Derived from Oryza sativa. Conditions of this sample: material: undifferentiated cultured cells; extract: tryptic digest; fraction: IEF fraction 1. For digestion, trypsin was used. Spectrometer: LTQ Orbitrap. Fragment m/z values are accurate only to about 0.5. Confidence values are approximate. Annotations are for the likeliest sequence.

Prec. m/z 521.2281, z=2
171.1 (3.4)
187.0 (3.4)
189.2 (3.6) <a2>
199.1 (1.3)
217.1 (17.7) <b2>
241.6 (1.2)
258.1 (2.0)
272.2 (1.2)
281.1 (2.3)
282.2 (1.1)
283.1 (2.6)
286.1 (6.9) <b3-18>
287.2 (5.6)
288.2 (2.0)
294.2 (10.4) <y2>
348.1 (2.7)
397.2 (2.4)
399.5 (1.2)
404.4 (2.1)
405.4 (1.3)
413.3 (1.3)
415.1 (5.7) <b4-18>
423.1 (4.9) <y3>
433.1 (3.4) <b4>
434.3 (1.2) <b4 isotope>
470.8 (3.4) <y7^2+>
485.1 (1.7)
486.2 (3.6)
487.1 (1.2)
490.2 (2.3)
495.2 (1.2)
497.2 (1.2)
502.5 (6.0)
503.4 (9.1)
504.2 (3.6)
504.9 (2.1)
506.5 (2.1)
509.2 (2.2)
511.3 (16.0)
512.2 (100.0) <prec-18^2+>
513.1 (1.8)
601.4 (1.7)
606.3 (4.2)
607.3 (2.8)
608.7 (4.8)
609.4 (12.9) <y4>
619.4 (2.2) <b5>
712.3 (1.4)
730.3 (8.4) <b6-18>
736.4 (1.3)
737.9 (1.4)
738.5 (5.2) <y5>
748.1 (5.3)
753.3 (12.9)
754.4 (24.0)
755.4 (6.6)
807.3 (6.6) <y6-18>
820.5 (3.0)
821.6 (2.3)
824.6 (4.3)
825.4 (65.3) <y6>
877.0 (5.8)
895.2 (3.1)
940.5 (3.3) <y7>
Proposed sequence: TDSEWEFK
ID confidence: confident
Runners-up: none in contention
Mods: none; Formula: C47H64N10O17; Precursor error: -3.3 ppm; Backbone bonds with an ion: 6 of 7; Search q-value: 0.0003; Order not shown by the fragments: F7-K8